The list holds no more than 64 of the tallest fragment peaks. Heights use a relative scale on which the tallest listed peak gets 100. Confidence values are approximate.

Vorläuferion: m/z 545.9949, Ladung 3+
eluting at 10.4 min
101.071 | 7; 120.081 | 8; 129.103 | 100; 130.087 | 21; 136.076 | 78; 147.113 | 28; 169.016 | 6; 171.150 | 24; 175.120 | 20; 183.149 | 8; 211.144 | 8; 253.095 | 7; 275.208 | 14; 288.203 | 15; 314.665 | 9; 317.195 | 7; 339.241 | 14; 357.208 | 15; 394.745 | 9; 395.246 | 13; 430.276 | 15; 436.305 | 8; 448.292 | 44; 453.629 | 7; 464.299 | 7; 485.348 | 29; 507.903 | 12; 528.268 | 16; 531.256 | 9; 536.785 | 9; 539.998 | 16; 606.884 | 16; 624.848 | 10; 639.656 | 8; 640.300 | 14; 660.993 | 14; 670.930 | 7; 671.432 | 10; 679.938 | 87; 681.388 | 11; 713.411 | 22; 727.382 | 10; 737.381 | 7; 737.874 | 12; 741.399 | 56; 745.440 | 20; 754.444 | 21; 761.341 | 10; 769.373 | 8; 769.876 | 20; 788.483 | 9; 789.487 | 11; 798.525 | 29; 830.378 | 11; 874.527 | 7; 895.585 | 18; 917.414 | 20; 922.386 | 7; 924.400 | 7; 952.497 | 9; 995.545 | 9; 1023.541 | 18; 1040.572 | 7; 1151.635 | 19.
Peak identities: 129.103 [y1-H2O+]; 679.938 [y13++]; 136.076 [immonium Y]; 448.292 [y9++]; 798.525 [y8+]; 485.348 [y4+]; 147.113 [y1+]; 130.087 [y1-NH3+]; 745.440 [b15++]; 1151.635 [b12+]; 1023.541 [b11+]; 539.998 [precursor-H2O+++]; 339.241 [internal KPI]; 275.208 [y2+]; 681.388 [b14++]; 624.848 [b13++]; 314.665 [b6++]; 952.497 [b10+]; 995.545 [a11+]; 211.144 [internal PL]; 183.149 [internal PL-CO]; 453.629 [y13+++]; 464.299 [internal PRPL]
Rank 1: GGYPRPLPGGAKPIKK [99%]
Modified residues: none
Chemical formula: C76H126N22O18
Bond coverage: 10 of 15
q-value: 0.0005
Protein match: Large ribosomal subunit protein eL42 (rpl44e, Q6LWK0)
Position in protein: 48-63
Species: Methanococcus maripaludis
Measured neutral mass: 1634.963 Da
Specificity: one end was not made by the enzyme

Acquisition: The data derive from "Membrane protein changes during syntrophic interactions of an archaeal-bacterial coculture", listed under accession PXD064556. The study covers Nitratidesulfovibrio vulgaris str. Hildenborough and Methanococcus maripaludis S2. Experimental condition: treatment: monoculture; material: whole cells; medium: CCMA medium, anaerobic, 37 °C; time: stationary phase. The protease used was trypsin. Acquired on Orbitrap Exploris 480 with HCD.